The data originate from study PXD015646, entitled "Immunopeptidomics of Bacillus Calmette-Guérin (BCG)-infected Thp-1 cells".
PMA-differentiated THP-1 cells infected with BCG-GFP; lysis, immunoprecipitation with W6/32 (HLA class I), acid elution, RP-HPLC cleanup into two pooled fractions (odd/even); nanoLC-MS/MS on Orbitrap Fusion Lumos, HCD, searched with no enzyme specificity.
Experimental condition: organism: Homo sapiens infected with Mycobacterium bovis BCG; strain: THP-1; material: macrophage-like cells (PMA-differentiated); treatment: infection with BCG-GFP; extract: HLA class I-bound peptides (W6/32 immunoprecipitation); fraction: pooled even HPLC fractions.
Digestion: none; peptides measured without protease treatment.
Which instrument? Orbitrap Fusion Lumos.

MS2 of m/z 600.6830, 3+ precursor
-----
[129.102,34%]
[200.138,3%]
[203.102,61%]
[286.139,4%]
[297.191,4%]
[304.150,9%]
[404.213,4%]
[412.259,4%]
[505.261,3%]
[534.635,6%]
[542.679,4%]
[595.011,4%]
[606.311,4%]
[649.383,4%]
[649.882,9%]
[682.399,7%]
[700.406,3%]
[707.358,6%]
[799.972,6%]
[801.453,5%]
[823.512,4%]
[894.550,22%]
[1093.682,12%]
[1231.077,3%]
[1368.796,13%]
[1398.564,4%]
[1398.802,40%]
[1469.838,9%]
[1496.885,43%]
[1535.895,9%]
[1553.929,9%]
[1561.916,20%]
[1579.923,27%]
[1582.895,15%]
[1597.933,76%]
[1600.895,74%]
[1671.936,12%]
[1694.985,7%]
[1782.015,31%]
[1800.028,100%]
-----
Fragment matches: 203.102: y2, 304.150: y3, 606.311: y6, 707.358: y7, 1600.895: y17, 1671.936: y18, 200.138: b2, 297.191: b3, 1093.682: b12, 1368.796: b15, 1496.885: b16, 1597.933: b17, 1694.985: b18, 286.139: y3-18, 1582.895: y17-18, 1579.923: b17-18, 595.011: precursor-17^3, 1800.028: precursor, 404.213: int TSSK
Best hit: KAPAKKKGAAAATSSKTPS
How sure: very high
Modifications: none; Formula: C77H138N24O25; Monoisotopic mass: 1799.0265 Da; Cleavages seen: 9 of 18; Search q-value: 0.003; Source protein: Leydig cell tumor 10 kDa protein homolog (C19orf53, Q9UNZ5); Location: 81-99